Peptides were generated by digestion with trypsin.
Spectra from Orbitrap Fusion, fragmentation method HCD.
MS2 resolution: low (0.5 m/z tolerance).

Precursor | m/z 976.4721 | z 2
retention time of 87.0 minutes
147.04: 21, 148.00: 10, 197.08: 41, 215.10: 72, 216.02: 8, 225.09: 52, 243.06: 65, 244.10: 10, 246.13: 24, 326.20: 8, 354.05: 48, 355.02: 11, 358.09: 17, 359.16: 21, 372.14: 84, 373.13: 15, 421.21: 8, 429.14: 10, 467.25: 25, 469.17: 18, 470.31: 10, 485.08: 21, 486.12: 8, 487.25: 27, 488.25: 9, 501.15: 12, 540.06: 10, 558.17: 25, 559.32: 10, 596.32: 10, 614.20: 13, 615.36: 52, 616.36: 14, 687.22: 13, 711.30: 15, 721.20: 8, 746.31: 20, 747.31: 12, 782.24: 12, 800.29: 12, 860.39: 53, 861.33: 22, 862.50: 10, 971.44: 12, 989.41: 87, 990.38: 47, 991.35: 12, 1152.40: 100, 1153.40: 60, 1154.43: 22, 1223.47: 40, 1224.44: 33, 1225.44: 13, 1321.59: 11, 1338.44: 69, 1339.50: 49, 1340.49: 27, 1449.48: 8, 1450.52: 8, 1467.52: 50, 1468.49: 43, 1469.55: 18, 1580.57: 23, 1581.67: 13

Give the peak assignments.
147.04,y1 +K
246.13,y2 +V
359.16,y3 +L
487.25,y4 +Q
558.17,y5 +A
615.36,y6 +G
746.31,y7 +M
860.39,y8 +N
989.41,y9 +E
1152.40,y10 +Y
1223.47,y11 +A
1338.44,y12 +D
1467.52,y13 +E
1580.57,y14 +L
243.06,b2 +EI
372.14,b3 +E
485.08,b4 +L
614.20,b5 +E
800.29,b7 +DA
469.17,y4-H2O
971.44,y9-H2O
1321.59,y12-NH3
1449.48,y13-H2O
225.09,b2-H2O
354.05,b3-H2O
467.25,b4-H2O
596.32,b5-H2O
711.30,b6-H2O
782.24,b7-H2O
215.10,a2
355.02,b3-H2O isotope
373.13,b3 isotope
486.12,b4 isotope
488.25,y4 isotope
559.32,y5 isotope
616.36,y6 isotope
747.31,y7 isotope
861.33,y8 isotope
990.38,y9 isotope
1153.40,y10 isotope
1224.44,y11 isotope
1339.50,y12 isotope
1450.52,y13-H2O isotope
1468.49,y13 isotope
1581.67,y14 isotope

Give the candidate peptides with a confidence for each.
EIELEDAYENMGAQLVK
Estimated confidence: confident